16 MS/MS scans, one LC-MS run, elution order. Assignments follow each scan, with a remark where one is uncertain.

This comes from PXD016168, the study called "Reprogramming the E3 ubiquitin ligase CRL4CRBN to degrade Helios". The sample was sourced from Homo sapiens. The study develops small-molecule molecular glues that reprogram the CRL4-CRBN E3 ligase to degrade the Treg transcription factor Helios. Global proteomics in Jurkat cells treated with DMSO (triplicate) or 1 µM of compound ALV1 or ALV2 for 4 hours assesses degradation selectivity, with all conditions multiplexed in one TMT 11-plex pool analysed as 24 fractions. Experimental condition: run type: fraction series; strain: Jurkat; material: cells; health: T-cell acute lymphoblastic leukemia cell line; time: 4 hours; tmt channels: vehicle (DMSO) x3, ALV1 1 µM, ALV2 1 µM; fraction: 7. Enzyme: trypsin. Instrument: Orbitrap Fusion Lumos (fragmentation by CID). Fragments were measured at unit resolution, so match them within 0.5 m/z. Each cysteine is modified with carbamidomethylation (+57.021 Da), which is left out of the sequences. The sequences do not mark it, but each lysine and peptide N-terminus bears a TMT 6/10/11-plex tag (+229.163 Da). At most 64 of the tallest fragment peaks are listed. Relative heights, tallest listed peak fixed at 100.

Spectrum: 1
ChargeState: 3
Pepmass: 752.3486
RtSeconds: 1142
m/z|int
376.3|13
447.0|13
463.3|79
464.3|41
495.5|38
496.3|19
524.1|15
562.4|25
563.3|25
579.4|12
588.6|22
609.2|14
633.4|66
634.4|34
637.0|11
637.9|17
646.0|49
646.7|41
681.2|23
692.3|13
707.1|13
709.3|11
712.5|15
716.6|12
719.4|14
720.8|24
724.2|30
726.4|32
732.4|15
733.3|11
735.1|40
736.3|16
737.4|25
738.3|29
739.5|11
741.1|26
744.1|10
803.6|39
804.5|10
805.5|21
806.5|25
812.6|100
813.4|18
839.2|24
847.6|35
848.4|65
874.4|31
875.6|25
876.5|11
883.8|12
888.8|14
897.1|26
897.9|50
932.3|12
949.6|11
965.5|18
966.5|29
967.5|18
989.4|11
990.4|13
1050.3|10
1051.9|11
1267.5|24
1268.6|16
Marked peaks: 376.3 = y1; 463.3 = y2; 562.4 = y3; 633.4 = y4; 805.5 = y6; 965.5 = y7; 737.4 = b4; 874.4 = b5; 989.4 = b6; 495.5 = b6^2; 588.6 = b8^2; 646.0 = b9^2; 847.6 = b13^2; 897.1 = b14^2; 719.4 = b4-H2O; 579.4 = b8-H2O^2; 634.4 = y4 iso1
Matches:
1. EYSQHN(deam)GEDCGDAVSK (confident, 98%)

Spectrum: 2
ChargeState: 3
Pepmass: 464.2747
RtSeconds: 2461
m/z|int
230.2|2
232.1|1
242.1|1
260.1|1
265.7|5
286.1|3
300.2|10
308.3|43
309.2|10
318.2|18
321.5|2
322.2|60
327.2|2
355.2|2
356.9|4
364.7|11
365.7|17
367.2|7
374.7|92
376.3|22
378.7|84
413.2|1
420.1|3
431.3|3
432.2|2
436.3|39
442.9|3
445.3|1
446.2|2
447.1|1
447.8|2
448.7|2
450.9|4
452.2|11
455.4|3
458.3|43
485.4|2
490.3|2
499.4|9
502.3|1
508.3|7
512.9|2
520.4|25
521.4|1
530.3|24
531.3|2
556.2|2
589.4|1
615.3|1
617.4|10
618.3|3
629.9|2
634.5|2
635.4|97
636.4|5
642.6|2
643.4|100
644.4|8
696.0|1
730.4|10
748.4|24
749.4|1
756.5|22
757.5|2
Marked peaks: 376.3 = y1; 520.4 = y3; 635.4 = y4; 318.2 = y4^2; 748.4 = y5; 374.7 = y5^2; 431.3 = y6^2; 367.2 = b1; 530.3 = b2; 265.7 = b2^2; 643.4 = b3; 322.2 = b3^2; 756.5 = b4; 378.7 = b4^2; 436.3 = b5^2; 508.3 = b7^2; 617.4 = y4-H2O; 730.4 = y5-H2O; 365.7 = y5-H2O^2; 499.4 = b7-H2O^2; 458.3 = precursor-H2O^3; 521.4 = y3 iso1; 531.3 = b2 iso1; 636.4 = y4 iso1; 644.4 = b3 iso1; 749.4 = y5 iso1; 757.5 = b4 iso1
Matches:
1. HYILN(deam)GSK (confident, 99%)

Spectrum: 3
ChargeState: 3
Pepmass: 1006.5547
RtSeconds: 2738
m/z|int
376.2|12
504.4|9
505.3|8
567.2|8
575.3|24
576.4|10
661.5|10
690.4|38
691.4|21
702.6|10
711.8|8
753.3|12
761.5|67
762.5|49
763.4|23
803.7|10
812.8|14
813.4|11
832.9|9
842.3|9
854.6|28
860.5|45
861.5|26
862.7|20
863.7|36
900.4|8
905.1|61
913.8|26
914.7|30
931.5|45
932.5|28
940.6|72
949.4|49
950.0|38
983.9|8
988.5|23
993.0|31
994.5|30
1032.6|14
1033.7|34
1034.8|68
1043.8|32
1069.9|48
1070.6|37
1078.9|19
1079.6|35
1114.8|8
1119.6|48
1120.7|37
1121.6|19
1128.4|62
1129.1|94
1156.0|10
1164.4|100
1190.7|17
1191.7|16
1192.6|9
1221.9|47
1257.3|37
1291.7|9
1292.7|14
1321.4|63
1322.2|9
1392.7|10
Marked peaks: 376.2 = y1; 504.4 = y2; 575.3 = y3; 690.4 = y4; 761.5 = y5; 860.5 = y6; 931.5 = y7; 1032.6 = y8; 1119.6 = y9; 1190.7 = y10; 1291.7 = y11; 1392.7 = y12; 567.2 = b7^2; 661.5 = b9^2; 711.8 = b10^2; 813.4 = b12^2; 863.7 = b13^2; 949.4 = b15^2; 993.0 = b16^2; 1043.8 = b17^2; 1129.1 = b19^2; 1164.4 = b20^2; 1221.9 = b21^2; 1257.3 = b22^2; 1321.4 = b23^2; 854.6 = b13-H2O^2; 905.1 = b14-H2O^2; 940.6 = b15-H2O^2; 576.4 = y3 iso1; 691.4 = y4 iso1; 861.5 = y6 iso1; 932.5 = y7 iso1; 1120.7 = y9 iso1; 1191.7 = y10 iso1
Matches:
1. KGTTTN(deam)ATSTTTTTASTAVADAQK via the M+1 peak (fairly confident, 90%)

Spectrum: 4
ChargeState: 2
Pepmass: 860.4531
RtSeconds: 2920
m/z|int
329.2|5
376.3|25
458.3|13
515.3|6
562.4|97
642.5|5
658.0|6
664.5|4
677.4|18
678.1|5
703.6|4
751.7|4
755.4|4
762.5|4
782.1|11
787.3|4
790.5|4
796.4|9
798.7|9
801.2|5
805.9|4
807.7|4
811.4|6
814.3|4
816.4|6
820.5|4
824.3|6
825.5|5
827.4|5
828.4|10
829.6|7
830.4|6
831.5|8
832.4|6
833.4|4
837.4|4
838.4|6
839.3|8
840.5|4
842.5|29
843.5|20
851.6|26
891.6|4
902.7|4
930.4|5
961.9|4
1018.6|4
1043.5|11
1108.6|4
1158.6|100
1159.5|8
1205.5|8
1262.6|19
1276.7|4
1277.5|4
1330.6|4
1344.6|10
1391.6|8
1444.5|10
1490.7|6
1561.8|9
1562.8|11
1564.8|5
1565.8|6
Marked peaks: 376.3 = y1; 562.4 = y3; 677.4 = y4; 790.5 = y5; 891.6 = y6; 1108.6 = y8; 1205.5 = y9; 1262.6 = y10; 1391.6 = y11; 329.2 = b1; 458.3 = b2; 515.3 = b3; 930.4 = b7; 1043.5 = b8; 1158.6 = b9; 1344.6 = b11; 811.4 = b6-H2O; 851.6 = precursor-H2O^2; 1159.5 = b9 iso1
Matches:
1. VEGPGCTLN(deam)GEK (confident, 99%)

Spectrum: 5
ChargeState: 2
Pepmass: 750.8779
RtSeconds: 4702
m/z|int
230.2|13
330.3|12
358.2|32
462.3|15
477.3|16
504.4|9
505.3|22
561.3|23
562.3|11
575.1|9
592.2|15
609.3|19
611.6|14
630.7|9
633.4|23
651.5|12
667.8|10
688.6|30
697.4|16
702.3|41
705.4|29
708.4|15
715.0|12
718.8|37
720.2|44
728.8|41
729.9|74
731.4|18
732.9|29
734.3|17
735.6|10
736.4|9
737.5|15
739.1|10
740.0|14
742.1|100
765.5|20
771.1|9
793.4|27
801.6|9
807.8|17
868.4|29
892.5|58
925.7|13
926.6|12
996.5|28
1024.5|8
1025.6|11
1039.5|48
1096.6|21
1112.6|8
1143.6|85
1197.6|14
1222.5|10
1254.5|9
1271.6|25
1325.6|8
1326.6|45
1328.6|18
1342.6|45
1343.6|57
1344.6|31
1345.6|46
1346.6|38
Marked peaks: 462.3 = y4; 609.3 = y5; 708.4 = y6; 868.4 = y7; 996.5 = y8; 1143.6 = y9; 358.2 = b1; 505.3 = b2; 633.4 = b3; 793.4 = b4; 892.5 = b5; 1039.5 = b6; 1096.6 = b7; 1197.6 = b8; 1326.6 = b9; 592.2 = y5-NH3; 330.3 = a1; 477.3 = a2; 765.5 = a4; 742.1 = precursor-H2O^2
Matches:
1. QFQCVFGTER (confident, 99%)

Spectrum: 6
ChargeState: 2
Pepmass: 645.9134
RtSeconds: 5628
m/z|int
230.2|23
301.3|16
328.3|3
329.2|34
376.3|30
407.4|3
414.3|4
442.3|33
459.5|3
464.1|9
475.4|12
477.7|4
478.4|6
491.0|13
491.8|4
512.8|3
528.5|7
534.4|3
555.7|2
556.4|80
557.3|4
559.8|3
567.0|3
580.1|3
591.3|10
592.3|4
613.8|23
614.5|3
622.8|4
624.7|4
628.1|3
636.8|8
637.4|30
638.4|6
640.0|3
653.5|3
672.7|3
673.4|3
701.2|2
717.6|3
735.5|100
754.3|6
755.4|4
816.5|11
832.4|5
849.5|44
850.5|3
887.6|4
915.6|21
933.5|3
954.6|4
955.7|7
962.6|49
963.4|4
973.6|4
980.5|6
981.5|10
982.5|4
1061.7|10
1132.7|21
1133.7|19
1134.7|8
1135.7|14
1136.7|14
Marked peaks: 376.3 = y1; 475.4 = y2; 638.4 = y3; 735.5 = y4; 849.5 = y5; 962.6 = y6; 329.2 = b1; 442.3 = b2; 556.4 = b3; 653.5 = b4; 816.5 = b5; 915.6 = b6; 832.4 = y5-NH3; 301.3 = a1; 414.3 = a2; 528.5 = a3; 887.6 = a6; 557.3 = b3 iso1; 850.5 = y5 iso1; 963.4 = y6 iso1
Matches:
1. VLNPYVK (confident, 99%)

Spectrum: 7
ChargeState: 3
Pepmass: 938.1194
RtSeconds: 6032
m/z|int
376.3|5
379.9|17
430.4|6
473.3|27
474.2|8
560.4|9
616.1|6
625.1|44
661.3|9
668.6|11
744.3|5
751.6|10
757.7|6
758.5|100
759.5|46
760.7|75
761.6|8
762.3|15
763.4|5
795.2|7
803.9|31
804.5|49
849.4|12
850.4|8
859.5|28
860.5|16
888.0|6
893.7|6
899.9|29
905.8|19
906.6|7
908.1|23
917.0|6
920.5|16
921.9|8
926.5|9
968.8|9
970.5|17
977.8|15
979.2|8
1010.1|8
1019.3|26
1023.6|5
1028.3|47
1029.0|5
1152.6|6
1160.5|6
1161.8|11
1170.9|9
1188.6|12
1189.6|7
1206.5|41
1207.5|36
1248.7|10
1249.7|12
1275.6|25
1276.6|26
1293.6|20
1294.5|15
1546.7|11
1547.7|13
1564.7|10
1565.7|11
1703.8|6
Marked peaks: 376.3 = y1; 473.3 = y2; 560.4 = y3; 661.3 = y4; 758.5 = y5; 379.9 = y5^2; 859.5 = y6; 1248.7 = y9; 625.1 = y9^2; 668.6 = y10^2; 760.7 = y12^2; 803.9 = y13^2; 1206.5 = b8; 1293.6 = b9; 1564.7 = b12; 1028.3 = b16^2; 1170.9 = b19^2; 751.6 = y12-H2O^2; 1188.6 = b8-H2O; 1275.6 = b9-H2O; 1276.6 = b9-NH3; 1546.7 = b12-H2O; 979.2 = b16-H3PO4^2; 977.8 = y16^2 or b15^2; 1161.8 = y20-H3PO4^2 or b19-H2O^2; 905.8 = precursor-H3PO4^3; 474.2 = y2 iso1; 759.5 = y5 iso1; 860.5 = y6 iso1; 1189.6 = b8-H2O iso1; 1207.5 = b8 iso1; 1294.5 = b9 iso1; 1547.7 = b12-H2O iso1; 1565.7 = b12 iso1
Matches:
1. YTPTS(ph)PSYSPSSPEYTPTSPK (tentative, 45%)
2. YTPTSPS(ph)YSPSSPEYTPTSPK (doubtful, 25%)
3. YT(ph)PTSPSYSPSSPEYTPTSPK (doubtful, 20%)
4. YTPT(ph)SPSYSPSSPEYTPTSPK (doubtful, 5%)
Positional isomers that this scan does not fully resolve.

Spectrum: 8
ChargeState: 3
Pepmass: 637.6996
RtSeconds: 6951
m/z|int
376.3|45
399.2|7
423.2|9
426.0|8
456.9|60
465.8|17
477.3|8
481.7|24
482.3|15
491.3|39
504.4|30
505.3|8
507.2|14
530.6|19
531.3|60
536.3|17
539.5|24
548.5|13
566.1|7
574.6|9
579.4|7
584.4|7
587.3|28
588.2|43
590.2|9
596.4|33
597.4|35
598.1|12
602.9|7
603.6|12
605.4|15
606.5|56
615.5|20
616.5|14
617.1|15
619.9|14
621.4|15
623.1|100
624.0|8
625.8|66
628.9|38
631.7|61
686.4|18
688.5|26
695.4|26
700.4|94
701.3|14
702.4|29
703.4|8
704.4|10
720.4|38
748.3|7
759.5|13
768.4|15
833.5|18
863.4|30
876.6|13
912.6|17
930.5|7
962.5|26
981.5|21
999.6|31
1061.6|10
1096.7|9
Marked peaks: 376.3 = y1; 504.4 = y2; 720.4 = y4; 833.5 = y5; 930.5 = y6; 465.8 = y6^2; 507.2 = y7^2; 606.5 = y9^2; 587.3 = b3; 700.4 = b4; 399.2 = b5^2; 981.5 = b7; 491.3 = b7^2; 596.4 = b9^2; 704.4 = b11^2; 768.4 = b12^2; 702.4 = y4-H2O; 912.6 = y6-H2O; 1096.7 = y8-H2O; 482.3 = b7-H2O^2; 695.4 = b11-H2O^2; 759.5 = b12-H2O^2; 631.7 = precursor-H2O^3; 505.3 = y2 iso1; 701.3 = b4 iso1
Matches:
1. DEILPTT(-h2o)PISEQK (leaning, 65%)
2. DEILPT(-h2o)TPISEQK (doubtful, 20%)
Positional isomers that this scan does not fully resolve.

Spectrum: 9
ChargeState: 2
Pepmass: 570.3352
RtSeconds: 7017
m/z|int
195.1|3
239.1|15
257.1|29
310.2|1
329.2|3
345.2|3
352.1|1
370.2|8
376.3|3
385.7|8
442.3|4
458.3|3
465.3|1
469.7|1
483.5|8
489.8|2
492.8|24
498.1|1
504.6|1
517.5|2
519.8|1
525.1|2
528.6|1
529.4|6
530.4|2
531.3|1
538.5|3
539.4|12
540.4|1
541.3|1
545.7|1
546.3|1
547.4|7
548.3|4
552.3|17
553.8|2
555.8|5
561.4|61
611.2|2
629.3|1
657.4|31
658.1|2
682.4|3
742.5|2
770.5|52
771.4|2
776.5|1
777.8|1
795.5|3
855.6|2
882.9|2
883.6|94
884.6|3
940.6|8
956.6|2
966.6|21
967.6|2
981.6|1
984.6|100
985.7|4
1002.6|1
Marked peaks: 257.1 = y2; 370.2 = y3; 682.4 = y6; 795.5 = y7; 345.2 = b1; 458.3 = b2; 529.4 = b3; 657.4 = b4; 770.5 = b5; 883.6 = b6; 984.6 = b7; 239.1 = y2-H2O; 966.6 = b7-H2O; 855.6 = a6; 561.4 = precursor-H2O^2; 530.4 = b3 iso1; 771.4 = b5 iso1; 884.6 = b6 iso1; 985.7 = b7 iso1
Matches:
1. DIAQLLTH (confident, 99%)

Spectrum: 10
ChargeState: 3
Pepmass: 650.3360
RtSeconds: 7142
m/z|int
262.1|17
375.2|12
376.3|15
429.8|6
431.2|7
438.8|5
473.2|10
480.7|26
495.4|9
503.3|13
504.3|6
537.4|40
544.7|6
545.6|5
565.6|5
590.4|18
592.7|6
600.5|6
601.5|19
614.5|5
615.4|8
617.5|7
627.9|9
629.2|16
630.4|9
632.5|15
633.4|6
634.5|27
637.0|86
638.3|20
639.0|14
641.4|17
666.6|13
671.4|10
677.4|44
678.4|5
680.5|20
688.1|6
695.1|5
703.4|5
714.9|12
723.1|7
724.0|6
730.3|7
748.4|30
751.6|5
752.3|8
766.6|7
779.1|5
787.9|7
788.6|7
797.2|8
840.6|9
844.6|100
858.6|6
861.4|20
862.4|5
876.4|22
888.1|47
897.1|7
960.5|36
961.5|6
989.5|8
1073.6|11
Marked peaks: 262.1 = y2; 375.2 = y3; 503.3 = y4; 590.4 = y5; 677.4 = y6; 748.4 = y7; 876.4 = y8; 438.8 = y8^2; 989.5 = y9; 495.4 = y9^2; 666.6 = y13^2; 861.4 = b6; 960.5 = b7; 480.7 = b7^2; 1073.6 = b8; 537.4 = b8^2; 601.5 = b9^2; 637.0 = b10^2; 680.5 = b11^2; 787.9 = b13^2; 844.6 = b14^2; 888.1 = b15^2; 730.3 = y7-H2O; 429.8 = y8-H2O^2; 627.9 = b10-H2O^2; 671.4 = b11-H2O^2; 714.9 = b12-H2O^2; 779.1 = b13-H2O^2; 678.4 = y6 iso1; 862.4 = b6 iso1; 961.5 = b7 iso1
Matches:
1. DWSN(deam)GAVLQASSQLSR (fairly confident, 95%)

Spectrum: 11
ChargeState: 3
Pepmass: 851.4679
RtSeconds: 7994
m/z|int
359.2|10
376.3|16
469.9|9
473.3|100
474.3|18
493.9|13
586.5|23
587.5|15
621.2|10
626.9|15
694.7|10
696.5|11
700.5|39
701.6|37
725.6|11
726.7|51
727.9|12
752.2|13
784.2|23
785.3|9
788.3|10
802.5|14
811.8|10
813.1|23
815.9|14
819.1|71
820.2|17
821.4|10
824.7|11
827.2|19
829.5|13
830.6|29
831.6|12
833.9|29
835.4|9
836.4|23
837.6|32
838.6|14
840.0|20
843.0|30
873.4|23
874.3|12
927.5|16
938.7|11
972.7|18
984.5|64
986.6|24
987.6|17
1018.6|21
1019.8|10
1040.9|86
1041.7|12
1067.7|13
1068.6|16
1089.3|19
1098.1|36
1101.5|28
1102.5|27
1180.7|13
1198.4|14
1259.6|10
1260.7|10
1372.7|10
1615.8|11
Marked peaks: 376.3 = y1; 473.3 = y2; 586.5 = y3; 700.5 = y4; 837.6 = y5; 938.7 = y6; 469.9 = y6^2; 1067.7 = y7; 1180.7 = y8; 726.7 = y11^2; 784.2 = y12^2; 359.2 = b1; 802.5 = b5; 873.4 = b6; 986.6 = b7; 1101.5 = b8; 1259.6 = b10; 1372.7 = b11; 984.5 = b16^2; 1040.9 = b17^2; 1089.3 = b18^2; 474.3 = y2 iso1; 838.6 = y5 iso1; 874.3 = b6 iso1; 987.6 = b7 iso1; 1260.7 = b10 iso1
Matches:
1. EPVCSALN(deam)SAILETHNLPK (fairly confident, 95%)

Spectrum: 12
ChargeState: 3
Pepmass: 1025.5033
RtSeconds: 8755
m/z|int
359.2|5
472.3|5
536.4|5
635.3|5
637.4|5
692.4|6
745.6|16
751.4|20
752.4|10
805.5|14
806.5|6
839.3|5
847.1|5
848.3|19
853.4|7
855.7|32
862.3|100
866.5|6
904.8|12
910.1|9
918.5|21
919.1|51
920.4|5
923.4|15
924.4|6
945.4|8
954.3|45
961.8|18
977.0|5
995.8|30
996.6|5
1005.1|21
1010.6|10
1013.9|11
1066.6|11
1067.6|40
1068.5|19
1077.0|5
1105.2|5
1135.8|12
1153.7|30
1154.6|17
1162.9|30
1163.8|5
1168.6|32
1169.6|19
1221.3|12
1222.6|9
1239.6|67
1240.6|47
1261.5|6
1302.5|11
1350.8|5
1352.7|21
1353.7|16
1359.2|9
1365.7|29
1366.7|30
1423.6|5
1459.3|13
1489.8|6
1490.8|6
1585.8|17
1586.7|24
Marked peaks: 536.4 = y2; 637.4 = y3; 751.4 = y4; 866.5 = y5; 923.4 = y6; 1010.6 = y7; 1067.6 = y8; 1168.6 = y9; 1239.6 = y10; 1352.7 = y11; 1489.8 = y12; 745.6 = y12^2; 855.7 = y14^2; 961.8 = y16^2; 1005.1 = y17^2; 1135.8 = y19^2; 1302.5 = y22^2; 359.2 = b1; 472.3 = b2; 635.3 = b3; 692.4 = b4; 805.5 = b5; 1066.6 = b7; 1153.7 = b8; 1365.7 = b10; 1585.8 = b12; 862.3 = b13^2; 918.5 = b14^2; 954.3 = b15^2; 1105.2 = b19^2; 1162.9 = b20^2; 1222.6 = y10-NH3; 752.4 = y4 iso1; 806.5 = b5 iso1; 924.4 = y6 iso1; 1068.5 = y8 iso1; 1154.6 = b8 iso1; 1169.6 = y9 iso1; 1240.6 = y10 iso1; 1353.7 = y11 iso1; 1366.7 = b10 iso1; 1490.8 = y12 iso1
Matches:
1. EIYGINFSPN(deam)GYHIATGSGDNTCK (fairly confident, 95%)

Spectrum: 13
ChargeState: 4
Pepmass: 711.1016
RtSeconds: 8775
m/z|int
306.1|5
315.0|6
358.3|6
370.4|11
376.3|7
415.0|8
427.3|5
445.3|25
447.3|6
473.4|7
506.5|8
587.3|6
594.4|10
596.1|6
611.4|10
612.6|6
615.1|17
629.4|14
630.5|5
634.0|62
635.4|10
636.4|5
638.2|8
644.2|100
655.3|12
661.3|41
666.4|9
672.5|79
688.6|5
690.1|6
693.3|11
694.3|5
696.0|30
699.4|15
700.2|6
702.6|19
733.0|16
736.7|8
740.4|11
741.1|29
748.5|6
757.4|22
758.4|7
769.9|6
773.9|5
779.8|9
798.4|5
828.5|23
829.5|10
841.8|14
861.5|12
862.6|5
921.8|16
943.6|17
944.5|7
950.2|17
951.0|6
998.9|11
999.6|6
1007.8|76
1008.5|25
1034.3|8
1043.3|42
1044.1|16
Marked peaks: -
Matches: unassigned

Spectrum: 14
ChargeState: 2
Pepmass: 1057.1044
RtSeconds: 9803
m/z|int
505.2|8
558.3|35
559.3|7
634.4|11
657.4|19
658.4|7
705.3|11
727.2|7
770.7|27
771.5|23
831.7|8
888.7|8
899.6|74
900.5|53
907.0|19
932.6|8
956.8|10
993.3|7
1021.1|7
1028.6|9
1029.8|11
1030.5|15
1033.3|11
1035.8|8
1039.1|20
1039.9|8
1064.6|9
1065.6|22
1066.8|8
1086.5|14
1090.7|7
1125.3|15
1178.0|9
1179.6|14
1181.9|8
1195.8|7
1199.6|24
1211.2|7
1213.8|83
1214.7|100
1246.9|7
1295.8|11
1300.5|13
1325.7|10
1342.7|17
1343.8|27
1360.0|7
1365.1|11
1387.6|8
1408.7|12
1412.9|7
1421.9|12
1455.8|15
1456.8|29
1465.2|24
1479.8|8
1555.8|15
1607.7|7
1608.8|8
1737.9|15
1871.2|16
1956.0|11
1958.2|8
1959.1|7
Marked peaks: 505.2 = y2; 634.4 = y3; 705.3 = y4; 1214.7 = y9; 1343.8 = y10; 1456.8 = y11; 1555.8 = y12; 907.0 = y15^2; 558.3 = b4; 657.4 = b5; 770.7 = b6; 899.6 = b7; 1295.8 = b11; 1408.7 = b12; 1479.8 = b13; 1608.8 = b14; 1737.9 = b15; 1028.6 = y7-H2O; 1325.7 = y10-H2O; 658.4 = b5 iso1; 900.5 = b7 iso1
Matches:
1. AAGEVLEPAN(deam)LLAEEK (tentative, 55%)
2. AAGEVLEPANLLAEEK via the M+1 peak (doubtful, 35%)
The 1 Da shift has two readings: isotope or deamidation.

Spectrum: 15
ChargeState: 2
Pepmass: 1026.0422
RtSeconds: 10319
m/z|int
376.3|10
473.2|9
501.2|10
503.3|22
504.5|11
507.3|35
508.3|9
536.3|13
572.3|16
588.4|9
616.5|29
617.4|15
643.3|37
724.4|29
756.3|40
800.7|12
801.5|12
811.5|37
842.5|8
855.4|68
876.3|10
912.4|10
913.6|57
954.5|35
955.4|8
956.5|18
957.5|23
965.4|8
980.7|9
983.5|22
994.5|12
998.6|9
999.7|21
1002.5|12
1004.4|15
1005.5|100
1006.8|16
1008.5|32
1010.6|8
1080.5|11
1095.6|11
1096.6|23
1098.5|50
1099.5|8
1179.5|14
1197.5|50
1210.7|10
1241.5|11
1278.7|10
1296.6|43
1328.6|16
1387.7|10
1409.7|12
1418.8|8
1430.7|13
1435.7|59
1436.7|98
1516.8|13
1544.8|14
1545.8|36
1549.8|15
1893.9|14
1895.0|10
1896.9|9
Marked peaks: 376.3 = y1; 507.3 = y2; 1095.6 = y7; 1210.7 = y8; 1435.7 = y10; 503.3 = b2; 616.5 = b3; 956.5 = b6; 1544.8 = b11; 1418.8 = y10-NH3; 1098.5 = b7-H2O; 588.4 = a3; 1516.8 = a11; 508.3 = y2 iso1; 617.4 = b3 iso1
Matches:
1. SWLPQN(deam)CTLVDMK (doubtful, 30%)
2. SWLPQ(deam)NCTLVDMK (doubtful, 10%)
Positional isomers that this scan does not fully resolve.

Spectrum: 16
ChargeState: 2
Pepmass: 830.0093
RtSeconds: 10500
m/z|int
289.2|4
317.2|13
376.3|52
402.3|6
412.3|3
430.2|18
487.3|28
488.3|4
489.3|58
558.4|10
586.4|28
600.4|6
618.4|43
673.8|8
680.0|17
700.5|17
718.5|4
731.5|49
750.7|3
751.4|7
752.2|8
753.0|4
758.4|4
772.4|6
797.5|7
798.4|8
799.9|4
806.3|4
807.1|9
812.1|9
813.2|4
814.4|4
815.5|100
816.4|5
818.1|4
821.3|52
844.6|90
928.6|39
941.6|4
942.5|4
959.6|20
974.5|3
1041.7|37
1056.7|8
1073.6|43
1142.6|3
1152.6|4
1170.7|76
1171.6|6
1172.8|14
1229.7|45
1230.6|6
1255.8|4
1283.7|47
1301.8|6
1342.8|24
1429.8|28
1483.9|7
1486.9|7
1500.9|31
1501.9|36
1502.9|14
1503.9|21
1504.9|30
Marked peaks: 376.3 = y1; 489.3 = y2; 618.4 = y3; 731.5 = y4; 844.6 = y5; 959.6 = y6; 1073.6 = y7; 1172.8 = y8; 1229.7 = y9; 1342.8 = y10; 317.2 = b1; 430.2 = b2; 487.3 = b3; 586.4 = b4; 700.5 = b5; 815.5 = b6; 928.6 = b7; 1041.7 = b8; 1170.7 = b9; 1283.7 = b10; 600.4 = y3-H2O; 941.6 = y6-H2O; 1056.7 = y7-NH3; 412.3 = b2-H2O; 797.5 = b6-H2O; 798.4 = b6-NH3; 1152.6 = b9-H2O; 289.2 = a1; 402.3 = a2; 558.4 = a4; 1142.6 = a9; 1255.8 = a10; 821.3 = precursor-H2O^2; 488.3 = b3 iso1; 816.4 = b6 iso1; 1171.6 = b9 iso1; 1230.6 = y9 iso1
Matches:
1. SLGVNDILEIK (confident, 99%)